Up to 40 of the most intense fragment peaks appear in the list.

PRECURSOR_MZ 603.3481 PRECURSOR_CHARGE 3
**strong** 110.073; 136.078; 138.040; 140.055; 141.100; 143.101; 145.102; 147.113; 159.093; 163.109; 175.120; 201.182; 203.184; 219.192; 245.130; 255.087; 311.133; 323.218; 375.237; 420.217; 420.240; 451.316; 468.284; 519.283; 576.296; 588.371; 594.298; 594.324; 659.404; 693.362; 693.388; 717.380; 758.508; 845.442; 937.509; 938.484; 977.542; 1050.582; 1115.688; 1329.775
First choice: (itraq8)-SSDVPFIVAHK(itraq8)
Confidence: high, 99%
Modifications: an iTRAQ 8-plex tag on the N-terminus and an iTRAQ 8-plex tag on K11
Calculated mass: 1807.0453 Da
Bond coverage: 8 of 10
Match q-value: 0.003
Neutral mass: 1807.022 Da
Stretches of unproven order: S1-S2, P5-F6
Peaks accounted for:
110.073,Imm-H
451.316,y1
576.296,b3-H2O
588.371,y2
594.298,b3
659.404,y3
693.362,b4
937.509,b6
1050.582,b7
1115.688,y7
1329.775,y9

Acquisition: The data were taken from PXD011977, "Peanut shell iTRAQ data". The sample was taken from Arachis hypogaea. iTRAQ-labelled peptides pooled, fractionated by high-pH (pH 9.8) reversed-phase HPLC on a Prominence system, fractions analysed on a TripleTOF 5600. Experimental condition: run type: fraction series; material: shell; extract: high-pH reversed-phase peptide fraction; itraq channels: mixed treatment conditions. The digestion used trypsin. Instrument of acquisition: TripleTOF 5600.